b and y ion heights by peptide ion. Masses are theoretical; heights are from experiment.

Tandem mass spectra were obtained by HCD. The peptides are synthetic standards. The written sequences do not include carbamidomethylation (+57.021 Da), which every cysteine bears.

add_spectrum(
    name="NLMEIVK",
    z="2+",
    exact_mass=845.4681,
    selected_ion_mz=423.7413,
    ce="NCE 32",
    mz=[147.113,228.134,246.181,310.178,359.175,359.265,488.217,488.308,601.301,619.348,732.432],
    int=[518,235,319,52,63,146,33,381,14,999,175],
    label=["y1","b2","y2","y5^2","b3","y3","b4","y4","b5","y5","y6"]
)

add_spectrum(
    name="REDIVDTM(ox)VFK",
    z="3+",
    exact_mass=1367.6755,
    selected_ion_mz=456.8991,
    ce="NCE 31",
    mz=[147.113,197.128,257.635,270.646,286.151,294.181,307.169,321.170,378.683,393.250,401.178,415.206,488.724,514.262,538.258,613.330,641.333,756.360,855.428,976.440],
    int=[592,126,49,14,129,221,7,50,155,75,774,34,32,999,22,100,57,491,70,4],
    label=["y1","y3^2","b4^2","y4^2","b2","y2","b5^2","y5^2","y6^2","y3","b3","b7^2","b8^2","b4","b9^2","b5","y5","y6","y7","b8"]
)

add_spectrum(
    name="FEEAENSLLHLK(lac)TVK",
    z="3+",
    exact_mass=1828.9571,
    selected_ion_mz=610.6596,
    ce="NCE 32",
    mz=[147.113,246.181,277.118,347.229,399.248,406.161,455.790,477.198,512.332,547.345,555.848,606.241,612.869,660.429,712.909,720.284,777.430,797.488,807.316,841.952,842.433,910.572,1023.656,1033.484,1110.688,1224.731],
    int=[766,212,999,262,40,211,37,52,82,131,116,9,248,274,339,28,576,511,5,229,204,251,36,72,108,120],
    label=["y1","y2","b2","y3","y6^2","b3","y7^2","b4","y8^2","y4","y9^2","b5","y10^2","y5","y12^2","b6","y13^2","y6","b7","y14^2","b14^2","y7","y8","b9","y9","y10"]
)

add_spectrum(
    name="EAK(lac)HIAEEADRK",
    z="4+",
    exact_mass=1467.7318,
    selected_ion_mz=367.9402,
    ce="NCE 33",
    mz=[147.113,152.111,201.087,209.624,245.143,303.214,311.166,374.185,409.704,418.241,489.278,534.775,538.262,618.321,651.346,747.363,818.400,931.484],
    int=[166,999,421,60,283,832,55,156,230,695,989,80,50,945,46,439,420,76],
    label=["y1","y2^2","b2","y3^2","y4^2","y2","y8^3","y6^2","y7^2","y3","y4","y9^2","b4","y5","b5","y6","y7","y8"]
)

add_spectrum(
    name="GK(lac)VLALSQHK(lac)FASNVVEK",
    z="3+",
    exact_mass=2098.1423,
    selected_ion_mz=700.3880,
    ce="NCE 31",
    mz=[147.113,258.145,276.155,338.187,357.213,371.229,375.224,470.297,541.334,547.298,588.335,615.828,654.419,675.367,723.373,746.404,779.915,813.436,815.433,862.970,869.509,871.975,893.473,921.510,1093.589,1230.648,1353.753,1358.706],
    int=[485,999,336,61,441,66,145,91,122,17,9,18,60,81,86,27,102,23,298,36,10,406,198,305,89,23,5,19],
    label=["y1","b2","y2","y6^2","b3","b7^2","y3","b4","b5","y9^2","y5","y10^2","b6","y6","y12^2","y7","y13^2","b14^2","y14^2","b15^2","b8","y15^2","y8","y16^2","y9","y10","b11","y11"]
)

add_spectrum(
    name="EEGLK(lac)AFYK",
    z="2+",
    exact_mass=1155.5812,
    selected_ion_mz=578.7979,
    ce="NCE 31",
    mz=[147.113,259.092,310.176,315.161,316.114,350.679,364.703,421.245,449.755,457.245,505.745,514.277,528.282,629.314,700.351,728.398,841.482,898.503,1027.546],
    int=[609,201,669,12,74,13,168,80,53,445,6,9,971,15,32,999,129,658,32],
    label=["y1","b2","y2","b5^2","b3","b6^2","y5^2","y6^2","y7^2","y3","b8^2","y8^2","y4","b5","b6","y5","y6","y7","y8"]
)

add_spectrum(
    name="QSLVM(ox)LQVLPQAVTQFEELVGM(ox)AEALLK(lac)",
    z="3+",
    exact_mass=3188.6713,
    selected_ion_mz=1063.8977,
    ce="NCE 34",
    mz=[110.071,216.098,329.182,428.250,816.428,863.454,915.497,1132.628,1261.671],
    int=[22,41,151,113,98,44,39,704,999],
    label=["y1^2","b2","b3","b4","b7","y7","b8","y10","y11"]
)

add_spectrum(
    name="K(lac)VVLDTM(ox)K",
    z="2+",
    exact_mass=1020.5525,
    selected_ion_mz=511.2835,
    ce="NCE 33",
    mz=[147.113,294.148,300.192,312.157,395.196,399.260,510.223,623.307,722.375,821.444],
    int=[734,119,653,76,350,262,201,455,999,549],
    label=["y1","y2","b2","y5^2","y3","b3","y4","y5","y6","y7"]
)

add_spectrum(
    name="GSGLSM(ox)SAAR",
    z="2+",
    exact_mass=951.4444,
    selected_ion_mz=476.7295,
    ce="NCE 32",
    mz=[145.061,175.119,202.082,246.156,276.134,315.166,317.193,319.650,376.192,404.225,404.703,448.219,551.261,638.293,751.377,808.398],
    int=[168,250,249,94,17,79,121,162,136,342,28,36,254,999,85,76],
    label=["b2","y1","b3","y2","y5^2","b4","y3","y6^2","y7^2","y4","y8^2","y9^2","y5","y6","y7","y8"]
)